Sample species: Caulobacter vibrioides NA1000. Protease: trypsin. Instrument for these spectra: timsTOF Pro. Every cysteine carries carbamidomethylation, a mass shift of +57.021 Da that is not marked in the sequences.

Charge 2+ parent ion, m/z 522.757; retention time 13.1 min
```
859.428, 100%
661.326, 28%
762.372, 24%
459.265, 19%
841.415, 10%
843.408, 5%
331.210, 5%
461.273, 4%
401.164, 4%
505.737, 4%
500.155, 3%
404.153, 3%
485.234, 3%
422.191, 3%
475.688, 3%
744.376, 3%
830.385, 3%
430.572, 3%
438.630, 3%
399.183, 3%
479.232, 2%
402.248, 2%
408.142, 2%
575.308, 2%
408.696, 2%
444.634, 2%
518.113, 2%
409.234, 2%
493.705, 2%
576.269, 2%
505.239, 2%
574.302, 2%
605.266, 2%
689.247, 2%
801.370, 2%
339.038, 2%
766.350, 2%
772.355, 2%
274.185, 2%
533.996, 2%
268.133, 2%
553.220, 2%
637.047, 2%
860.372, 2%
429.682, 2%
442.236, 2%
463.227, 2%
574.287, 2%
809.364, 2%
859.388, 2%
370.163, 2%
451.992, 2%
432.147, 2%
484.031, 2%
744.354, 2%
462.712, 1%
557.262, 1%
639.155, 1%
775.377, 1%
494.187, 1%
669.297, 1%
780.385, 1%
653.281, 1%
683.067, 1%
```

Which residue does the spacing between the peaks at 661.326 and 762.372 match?
A residue mass of 101.048, that of threonine (T), matches the observed gap of 101.046.

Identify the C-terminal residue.
R, arginine.

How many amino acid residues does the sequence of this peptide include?
11 amino acid residues.

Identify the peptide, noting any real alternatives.
GQPTSDGAGVR
Probability: 99%

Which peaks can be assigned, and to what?
859.428 -> y9, 661.326 -> y7, 762.372 -> y8, 459.265 -> y5, 841.415 -> y9-18, 331.210 -> y3, 401.164 -> int(PTSD), 485.234 -> y10-18^2, 402.248 -> y4, 574.302 -> y6, 274.185 -> y2, 442.236 -> y5-17, 744.354 -> y8-18, 557.262 -> y6-17

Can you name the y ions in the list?
y2, y3, y4, y5, y6, y7, y8 and y9.